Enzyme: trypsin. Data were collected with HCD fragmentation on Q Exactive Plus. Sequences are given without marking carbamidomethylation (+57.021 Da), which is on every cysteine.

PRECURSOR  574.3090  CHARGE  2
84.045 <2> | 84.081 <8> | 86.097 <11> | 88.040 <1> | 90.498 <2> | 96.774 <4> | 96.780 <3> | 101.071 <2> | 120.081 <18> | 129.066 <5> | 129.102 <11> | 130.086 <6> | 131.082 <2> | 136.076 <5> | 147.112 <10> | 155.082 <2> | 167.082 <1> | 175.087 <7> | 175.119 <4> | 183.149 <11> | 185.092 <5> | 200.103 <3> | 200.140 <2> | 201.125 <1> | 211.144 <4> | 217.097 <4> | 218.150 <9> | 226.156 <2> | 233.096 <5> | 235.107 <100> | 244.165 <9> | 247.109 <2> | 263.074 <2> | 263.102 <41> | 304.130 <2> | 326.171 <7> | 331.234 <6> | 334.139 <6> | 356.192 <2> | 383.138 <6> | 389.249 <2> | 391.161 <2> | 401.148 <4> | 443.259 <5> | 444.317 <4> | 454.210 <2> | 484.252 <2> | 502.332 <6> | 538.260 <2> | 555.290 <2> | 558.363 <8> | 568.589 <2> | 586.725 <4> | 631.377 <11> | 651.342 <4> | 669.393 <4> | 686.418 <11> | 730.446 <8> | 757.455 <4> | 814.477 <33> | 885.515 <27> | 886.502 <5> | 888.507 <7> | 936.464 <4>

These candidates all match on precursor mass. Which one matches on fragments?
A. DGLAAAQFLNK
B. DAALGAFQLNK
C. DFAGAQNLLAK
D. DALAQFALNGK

Option C, DFAGAQNLLAK.

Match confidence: 99%
Matched peaks:
84.045 imm(Q-NH3)
84.081 imm(K-NH3)
86.097 imm(L/I)
88.040 a1
101.071 imm(Q)
120.081 imm(F)
129.066 int. AG
129.102 y1-H2O
130.086 y1-NH3
147.112 y1
200.103 int. AQ
200.140 y2-H2O
201.125 y2-NH3
218.150 y2
235.107 a2
263.102 b2
331.234 y3
334.139 b3
356.192 int. QNL
391.161 b4
443.259 y9++
444.317 y4
558.363 y5
669.393 y6-NH3
686.418 y6
757.455 y7
814.477 y8
885.515 y9
Apparently also in the isolation window: EMGTVELLTR, charge 2, m/z 574.80; its peaks: y1 175.119, y3 389.249, y4 502.332, y5 631.377, y6 730.446